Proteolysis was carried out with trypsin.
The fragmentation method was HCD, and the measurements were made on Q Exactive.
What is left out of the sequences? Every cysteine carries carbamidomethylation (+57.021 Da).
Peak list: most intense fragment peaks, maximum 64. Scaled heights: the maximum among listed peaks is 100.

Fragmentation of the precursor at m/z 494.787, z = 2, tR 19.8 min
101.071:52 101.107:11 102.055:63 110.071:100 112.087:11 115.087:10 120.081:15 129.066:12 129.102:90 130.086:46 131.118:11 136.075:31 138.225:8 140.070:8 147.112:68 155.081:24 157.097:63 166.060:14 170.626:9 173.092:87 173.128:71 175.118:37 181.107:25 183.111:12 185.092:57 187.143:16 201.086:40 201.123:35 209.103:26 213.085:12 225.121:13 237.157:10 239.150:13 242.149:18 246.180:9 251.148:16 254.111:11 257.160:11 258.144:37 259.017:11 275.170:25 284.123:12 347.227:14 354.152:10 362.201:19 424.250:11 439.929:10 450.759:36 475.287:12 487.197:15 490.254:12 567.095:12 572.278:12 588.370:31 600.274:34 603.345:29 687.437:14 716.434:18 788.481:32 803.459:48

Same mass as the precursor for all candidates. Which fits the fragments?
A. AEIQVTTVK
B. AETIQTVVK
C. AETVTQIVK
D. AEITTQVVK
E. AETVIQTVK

AETVIQTVK, option E.

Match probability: 0.99
Fragment assignments: {"147.11": "y(1)", "246.18": "y(2)", "347.23": "y(3)", "475.29": "y(4)", "588.37": "y(5)", "687.44": "y(6)", "788.48": "y(7)", "201.09": "b(2)", "129.10": "y(1)-H2O", "130.09": "y(1)-NH3", "284.12": "b(3)-H2O", "173.09": "a(2)", "101.07": "imm(Q)", "101.11": "imm(K)", "102.06": "imm(E)"}
Likely also present: SPSLLQSGAK [z=2] - b(2) 185.09, y(3) 275.17, y(4) 362.20, y(6) 603.35, y(8) 803.46